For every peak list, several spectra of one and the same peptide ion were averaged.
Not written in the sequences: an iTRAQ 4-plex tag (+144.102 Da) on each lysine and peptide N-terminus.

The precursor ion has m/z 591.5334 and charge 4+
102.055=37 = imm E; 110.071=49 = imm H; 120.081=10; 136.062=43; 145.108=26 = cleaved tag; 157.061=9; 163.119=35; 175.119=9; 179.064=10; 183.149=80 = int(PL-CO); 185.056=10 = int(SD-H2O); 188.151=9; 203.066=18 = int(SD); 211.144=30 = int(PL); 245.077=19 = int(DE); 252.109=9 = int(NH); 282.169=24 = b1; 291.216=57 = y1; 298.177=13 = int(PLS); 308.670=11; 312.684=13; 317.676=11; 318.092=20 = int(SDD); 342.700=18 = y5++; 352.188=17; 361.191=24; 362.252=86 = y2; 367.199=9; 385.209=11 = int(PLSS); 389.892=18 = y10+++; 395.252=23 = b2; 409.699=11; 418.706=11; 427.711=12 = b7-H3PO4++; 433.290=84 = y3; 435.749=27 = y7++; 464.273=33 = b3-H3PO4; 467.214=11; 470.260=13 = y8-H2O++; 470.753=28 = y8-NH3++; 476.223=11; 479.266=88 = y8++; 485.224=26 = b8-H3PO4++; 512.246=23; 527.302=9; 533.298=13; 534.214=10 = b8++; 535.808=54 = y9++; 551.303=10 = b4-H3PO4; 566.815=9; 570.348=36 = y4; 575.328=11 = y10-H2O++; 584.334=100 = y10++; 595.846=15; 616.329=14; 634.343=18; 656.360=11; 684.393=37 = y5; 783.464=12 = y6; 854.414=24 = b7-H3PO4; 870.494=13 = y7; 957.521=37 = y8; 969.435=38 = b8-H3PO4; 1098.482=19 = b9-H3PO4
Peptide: HLS[Phospho]STSDDEPLSSVNHAAK
Estimated confidence: 0.35
Other possibilities: HLSS[Phospho]TSDDEPLSSVNHAAK (0.25); HLSSTS[Phospho]DDEPLSSVNHAAK (0.20); HLSST[Phospho]SDDEPLSSVNHAAK (0.15)
The doubt is over which residue is modified.
Taxon: Mus musculus

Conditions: Derived from Mus musculus. Fragmentation = HCD.